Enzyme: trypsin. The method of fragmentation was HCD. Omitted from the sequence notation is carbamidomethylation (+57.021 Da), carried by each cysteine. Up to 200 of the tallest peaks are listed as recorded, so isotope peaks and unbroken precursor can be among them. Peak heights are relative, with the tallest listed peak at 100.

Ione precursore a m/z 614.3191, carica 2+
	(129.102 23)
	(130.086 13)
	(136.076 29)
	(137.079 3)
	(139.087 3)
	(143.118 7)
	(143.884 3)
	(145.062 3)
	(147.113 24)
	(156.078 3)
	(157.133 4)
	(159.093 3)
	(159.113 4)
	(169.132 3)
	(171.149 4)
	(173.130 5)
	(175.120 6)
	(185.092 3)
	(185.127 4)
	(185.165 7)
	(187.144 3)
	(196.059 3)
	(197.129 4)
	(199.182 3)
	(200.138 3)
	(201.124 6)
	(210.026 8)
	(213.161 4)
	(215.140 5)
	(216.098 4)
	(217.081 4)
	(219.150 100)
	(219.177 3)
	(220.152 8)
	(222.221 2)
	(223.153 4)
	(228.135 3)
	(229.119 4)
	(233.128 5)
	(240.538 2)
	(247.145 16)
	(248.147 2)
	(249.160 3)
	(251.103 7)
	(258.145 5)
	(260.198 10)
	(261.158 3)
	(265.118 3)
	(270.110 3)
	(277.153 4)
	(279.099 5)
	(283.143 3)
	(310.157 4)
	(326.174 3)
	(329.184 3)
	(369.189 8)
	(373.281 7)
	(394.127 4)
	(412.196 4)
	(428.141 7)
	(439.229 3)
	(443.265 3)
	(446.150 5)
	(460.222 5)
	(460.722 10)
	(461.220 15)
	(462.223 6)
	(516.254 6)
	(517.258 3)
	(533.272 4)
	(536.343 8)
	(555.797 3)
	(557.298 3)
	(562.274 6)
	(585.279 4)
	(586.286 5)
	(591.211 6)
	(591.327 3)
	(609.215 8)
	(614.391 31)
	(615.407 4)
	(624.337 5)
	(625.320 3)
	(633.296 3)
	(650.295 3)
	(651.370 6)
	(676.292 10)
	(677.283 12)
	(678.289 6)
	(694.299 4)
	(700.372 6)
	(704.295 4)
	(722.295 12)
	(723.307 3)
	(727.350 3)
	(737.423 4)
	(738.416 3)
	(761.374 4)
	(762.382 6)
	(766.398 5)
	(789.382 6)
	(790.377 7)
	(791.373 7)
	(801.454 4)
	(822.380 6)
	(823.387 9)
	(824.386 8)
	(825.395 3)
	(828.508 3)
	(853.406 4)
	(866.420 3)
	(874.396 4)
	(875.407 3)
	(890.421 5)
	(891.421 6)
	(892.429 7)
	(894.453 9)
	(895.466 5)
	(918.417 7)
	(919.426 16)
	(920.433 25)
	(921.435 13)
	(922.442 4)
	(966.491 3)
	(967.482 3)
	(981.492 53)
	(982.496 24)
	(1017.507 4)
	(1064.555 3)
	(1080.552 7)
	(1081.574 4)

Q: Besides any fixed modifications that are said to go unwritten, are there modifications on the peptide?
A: No modification to report.

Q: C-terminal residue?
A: Lysine (K)

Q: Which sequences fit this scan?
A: FVSGADDYLIK, probability 0.99

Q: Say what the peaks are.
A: y1-H2O at 129.10; y1-NH3 at 130.09; Imm-Y at 136.08; Imm-Y+i at 137.08; y1 at 147.11; int(SGA) at 216.10; a2 at 219.15; a2+i at 220.15; b2 at 247.15; b2+i at 248.15; y2 at 260.20; y3 at 373.28; int(DDY) at 394.13; y4 at 536.34; y5 at 651.37; y6 at 766.40; y8 at 894.45; y9 at 981.49; y9+i at 982.50; y10 at 1080.55

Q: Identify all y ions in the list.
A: y1, y2, y3, y4, y5, y6, y8, y9 and y10.

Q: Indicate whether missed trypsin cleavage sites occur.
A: There are none.